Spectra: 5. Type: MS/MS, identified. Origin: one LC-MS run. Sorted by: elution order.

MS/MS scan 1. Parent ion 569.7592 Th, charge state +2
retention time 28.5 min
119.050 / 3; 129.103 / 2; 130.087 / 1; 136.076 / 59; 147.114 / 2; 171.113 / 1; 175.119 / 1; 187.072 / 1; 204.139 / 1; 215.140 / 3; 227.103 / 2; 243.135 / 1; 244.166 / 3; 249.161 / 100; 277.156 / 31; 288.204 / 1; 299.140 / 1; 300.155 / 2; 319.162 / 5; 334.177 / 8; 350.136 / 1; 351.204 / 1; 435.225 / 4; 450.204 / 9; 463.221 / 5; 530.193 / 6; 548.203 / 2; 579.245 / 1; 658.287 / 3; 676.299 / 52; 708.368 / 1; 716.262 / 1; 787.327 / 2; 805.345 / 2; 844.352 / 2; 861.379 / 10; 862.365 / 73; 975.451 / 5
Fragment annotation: 147.114 = y1 | 319.162 = y3 | 450.204 = y4 | 579.245 = y5 | 676.299 = y6 | 805.345 = y7 | 862.365 = y8 | 975.451 = y9 | 277.156 = b2 | 334.177 = b3 | 463.221 = b4 | 129.103 = y1-H2O | 130.087 = y1-NH3 | 658.287 = y6-H2O | 787.327 = y7-H2O | 844.352 = y8-H2O | 249.161 = a2 | 435.225 = a4 | 171.113 = internal LG | 187.072 = internal GQ(+0.98) | 227.103 = internal Q(+0.98)P | 300.155 = internal LGQ(+0.98) | 530.193 = internal PEMGD | 136.076 = imm Y
Interpretation: YLGQ(+0.98)PEMGDK (confident)
Chemical formula: C49H75N11O18S | Calculated mass: 1137.5012 Da | Error: +2.3 ppm | Backbone bonds with an ion: 8 of 9

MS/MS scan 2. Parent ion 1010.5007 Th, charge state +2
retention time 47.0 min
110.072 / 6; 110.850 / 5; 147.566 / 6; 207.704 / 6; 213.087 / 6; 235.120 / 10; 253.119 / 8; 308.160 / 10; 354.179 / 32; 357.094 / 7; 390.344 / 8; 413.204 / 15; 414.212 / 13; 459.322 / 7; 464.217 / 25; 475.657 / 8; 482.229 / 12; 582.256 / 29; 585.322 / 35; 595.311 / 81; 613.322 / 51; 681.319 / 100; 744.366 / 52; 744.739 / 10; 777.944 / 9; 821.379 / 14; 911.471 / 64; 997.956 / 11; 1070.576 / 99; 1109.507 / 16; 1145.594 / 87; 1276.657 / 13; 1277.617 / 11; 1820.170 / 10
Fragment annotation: 585.322 = y5 | 911.471 = y9 | 1145.594 = y11 | 1276.657 = y12 | 213.087 = b2 | 413.204 = b4 | 613.322 = b6 | 744.366 = b7 | 1109.507 = b10 | 1277.617 = b12 | 308.160 = b3-H2O | 482.229 = b5-H2O | 595.311 = b6-H2O | 235.120 = internal PH | 110.072 = imm H
Interpretation: (-17.03)-QTLSSIMMPHPASAPFGHK (fairly confident)
Chemical formula: C90H138N24O25S2 | Calculated mass: 2018.9706 Da | Error: +8.0 ppm | Backbone bonds with an ion: 8 of 18

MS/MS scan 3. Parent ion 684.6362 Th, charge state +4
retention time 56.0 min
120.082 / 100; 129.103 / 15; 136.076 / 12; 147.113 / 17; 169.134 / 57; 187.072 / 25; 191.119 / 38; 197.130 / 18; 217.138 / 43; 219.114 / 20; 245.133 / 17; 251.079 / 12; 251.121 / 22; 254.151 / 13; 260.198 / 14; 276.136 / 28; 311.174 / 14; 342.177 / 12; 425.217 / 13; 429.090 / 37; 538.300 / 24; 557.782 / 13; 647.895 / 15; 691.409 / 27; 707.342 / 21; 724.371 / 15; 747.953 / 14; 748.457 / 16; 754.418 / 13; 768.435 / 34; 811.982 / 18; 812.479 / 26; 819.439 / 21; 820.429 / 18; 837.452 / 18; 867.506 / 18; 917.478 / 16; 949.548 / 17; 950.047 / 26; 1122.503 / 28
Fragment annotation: 147.113 = y1 | 260.198 = y2 | 647.895 = y12++ | 691.409 = y13++ | 747.953 = y14++ | 811.982 = y15++ | 949.548 = y17++ | 187.072 = b2 | 724.371 = b7 | 837.452 = b8 | 129.103 = y1-H2O | 867.506 = y16-NH3++ | 707.342 = b7-NH3 | 819.439 = b8-H2O | 820.429 = b8-NH3 | 311.174 = internal PVN | 342.177 = internal NNI | 425.217 = internal PVNN | 538.300 = internal PVNNI | 120.082 = imm F | 748.457 = y14++ M+1 | 812.479 = y15++ M+1 | 950.047 = y17++ M+1
Interpretation: EGLPVNNIFQQISPVVGDKQPTILK as its M+1 isotope (fairly confident)
Chemical formula: C124H204N32O37 | Calculated mass: 2733.5065 Da | Backbone bonds with an ion: 9 of 24

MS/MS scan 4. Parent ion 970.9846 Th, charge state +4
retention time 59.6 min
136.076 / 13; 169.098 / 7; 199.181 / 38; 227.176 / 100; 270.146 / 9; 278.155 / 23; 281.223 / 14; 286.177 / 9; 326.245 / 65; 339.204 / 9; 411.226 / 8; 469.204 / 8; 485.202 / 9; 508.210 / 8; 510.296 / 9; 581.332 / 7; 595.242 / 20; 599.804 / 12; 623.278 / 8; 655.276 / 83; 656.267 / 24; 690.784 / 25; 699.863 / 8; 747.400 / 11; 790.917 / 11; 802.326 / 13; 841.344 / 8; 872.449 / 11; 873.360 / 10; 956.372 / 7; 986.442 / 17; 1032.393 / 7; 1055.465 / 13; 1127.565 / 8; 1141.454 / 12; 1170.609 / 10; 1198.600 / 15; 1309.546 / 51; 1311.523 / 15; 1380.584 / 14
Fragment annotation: 278.155 = y2 | 508.210 = y4 | 595.242 = y5 | 841.344 = y7 | 956.372 = y8 | 1141.454 = y10 | 1309.546 = y12 | 655.276 = y12++ | 1380.584 = y13 | 227.176 = b2 | 326.245 = b3 | 1127.565 = b11 | 1198.600 = b12 | 623.278 = y12-CH4SO++ | 199.181 = a2 | 1170.609 = a12 | 169.098 = internal AP | 286.177 = internal SVV | 339.204 = internal VAPA | 469.204 = internal PAGQD | 485.202 = internal PGNTD | 136.076 = imm Y
Interpretation: ILVPGNTDSTEALSLSYLVELSVVAPAGQDM(+15.99)VSDDMK (fairly confident)
Chemical formula: C167H274N40O61S2 | Calculated mass: 3879.9010 Da | Error: +2.1 ppm | Backbone bonds with an ion: 12 of 36

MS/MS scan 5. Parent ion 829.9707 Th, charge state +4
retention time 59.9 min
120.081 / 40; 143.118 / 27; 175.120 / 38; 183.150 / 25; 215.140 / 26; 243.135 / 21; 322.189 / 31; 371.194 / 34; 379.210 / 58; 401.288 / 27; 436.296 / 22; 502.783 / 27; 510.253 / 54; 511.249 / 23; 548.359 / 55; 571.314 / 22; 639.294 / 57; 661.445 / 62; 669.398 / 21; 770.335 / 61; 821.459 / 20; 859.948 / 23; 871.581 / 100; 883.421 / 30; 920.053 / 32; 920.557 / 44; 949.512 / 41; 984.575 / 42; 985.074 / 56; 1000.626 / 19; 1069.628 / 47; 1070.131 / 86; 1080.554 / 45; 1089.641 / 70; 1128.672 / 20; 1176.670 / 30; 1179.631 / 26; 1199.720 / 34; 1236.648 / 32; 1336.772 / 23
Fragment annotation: 175.120 = y1 | 401.288 = y3 | 548.359 = y4 | 661.445 = y5 | 871.581 = y7 | 436.296 = y7++ | 1000.626 = y8 | 1128.672 = y9 | 1199.720 = y10 | 1336.772 = y11 | 920.053 = y15++ | 984.575 = y16++ | 1069.628 = y18++ | 215.140 = b2 | 821.459 = b7 | 949.512 = b8 | 1080.554 = b9 | 1179.631 = b10 | 1236.648 = b11 | 243.135 = internal LE | 322.189 = internal LHA | 120.081 = imm F | 920.557 = y15++ M+1 | 985.074 = y16++ M+1 | 1070.131 = y18++ M+1
Interpretation: LTLEHLNQMVGIEYILLHAQEPILFIIR (confident)
Chemical formula: C155H250N38O40S | Calculated mass: 3315.8417 Da | Error: +3.6 ppm | Backbone bonds with an ion: 17 of 27

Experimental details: Taxon: Homo sapiens. The enzyme used for digestion was trypsin. Frag. method: HCD.